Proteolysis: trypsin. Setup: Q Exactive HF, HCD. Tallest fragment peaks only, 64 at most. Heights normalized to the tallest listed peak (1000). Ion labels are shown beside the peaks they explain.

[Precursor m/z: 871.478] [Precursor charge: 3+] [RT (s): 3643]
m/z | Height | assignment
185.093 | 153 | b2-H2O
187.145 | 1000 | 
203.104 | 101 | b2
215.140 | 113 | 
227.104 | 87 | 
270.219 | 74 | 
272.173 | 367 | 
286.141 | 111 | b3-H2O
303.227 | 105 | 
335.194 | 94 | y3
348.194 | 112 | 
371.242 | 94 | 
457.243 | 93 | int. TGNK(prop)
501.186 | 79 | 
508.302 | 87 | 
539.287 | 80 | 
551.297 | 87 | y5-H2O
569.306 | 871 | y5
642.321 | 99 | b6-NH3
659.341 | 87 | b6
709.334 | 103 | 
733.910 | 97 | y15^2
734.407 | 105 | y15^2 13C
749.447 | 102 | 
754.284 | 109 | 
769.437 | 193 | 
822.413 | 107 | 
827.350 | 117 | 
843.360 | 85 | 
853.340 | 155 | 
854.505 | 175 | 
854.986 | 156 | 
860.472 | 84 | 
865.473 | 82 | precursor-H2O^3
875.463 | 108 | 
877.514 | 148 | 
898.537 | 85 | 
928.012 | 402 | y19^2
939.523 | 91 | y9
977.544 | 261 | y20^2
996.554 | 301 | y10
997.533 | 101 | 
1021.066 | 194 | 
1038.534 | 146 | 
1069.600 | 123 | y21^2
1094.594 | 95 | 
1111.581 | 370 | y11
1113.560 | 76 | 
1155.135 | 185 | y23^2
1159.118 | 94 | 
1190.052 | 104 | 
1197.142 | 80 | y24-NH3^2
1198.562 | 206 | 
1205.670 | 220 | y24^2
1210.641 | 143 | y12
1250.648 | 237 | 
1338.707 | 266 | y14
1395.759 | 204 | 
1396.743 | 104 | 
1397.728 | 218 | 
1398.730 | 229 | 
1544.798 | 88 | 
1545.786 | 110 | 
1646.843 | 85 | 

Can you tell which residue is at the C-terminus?
Lysine, K.

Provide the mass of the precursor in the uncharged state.
Using (m/z − 1.00728) × 3, the mass is 2611.412 Da.

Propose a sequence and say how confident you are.
TTTGNK(prop)VFGALKGAVDGGLSIPHSTK 90%

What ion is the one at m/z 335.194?
The peak at m/z 335.194 comes from y3, that is, the last 3 residues (STK), charge 1+.

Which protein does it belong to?
Large ribosomal subunit protein uL18 (RPL5, P46777), residues 153 to 178.

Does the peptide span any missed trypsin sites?
It contains 1, located after K12.

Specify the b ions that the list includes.
b2 and b6.